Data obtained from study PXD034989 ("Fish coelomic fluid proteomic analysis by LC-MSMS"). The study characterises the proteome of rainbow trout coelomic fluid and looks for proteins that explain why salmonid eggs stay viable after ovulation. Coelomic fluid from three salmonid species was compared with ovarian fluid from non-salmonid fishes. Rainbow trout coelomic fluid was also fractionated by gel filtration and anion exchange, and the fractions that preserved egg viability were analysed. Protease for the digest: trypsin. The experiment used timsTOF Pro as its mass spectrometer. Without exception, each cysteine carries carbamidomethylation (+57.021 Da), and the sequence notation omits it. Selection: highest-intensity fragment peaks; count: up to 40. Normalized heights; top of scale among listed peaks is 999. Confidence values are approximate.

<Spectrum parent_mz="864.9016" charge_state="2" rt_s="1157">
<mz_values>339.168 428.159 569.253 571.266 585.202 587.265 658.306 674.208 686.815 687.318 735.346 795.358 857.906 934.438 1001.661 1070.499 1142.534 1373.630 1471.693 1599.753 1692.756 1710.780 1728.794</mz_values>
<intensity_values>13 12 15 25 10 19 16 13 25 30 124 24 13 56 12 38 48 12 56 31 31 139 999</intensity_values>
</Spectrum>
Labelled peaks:
mz,ion
339.17,b3-H2O
569.25,b5-H2O
587.27,b5
658.31,b6
686.82,y12++
687.32,y12++ iso1
735.35,y6
795.36,b7
934.44,y8
1142.53,y10
1471.69,y13
1599.75,y14
1728.79,precursor
Putative peptide: EQVTEAHAQGLETCR
Est. probability: 99%
Molecular formula: C69H113N23O27S
Calculated mass: 1727.7897 Da
Explained intensity: 83%
Precursor neutral mass: 1727.789 Da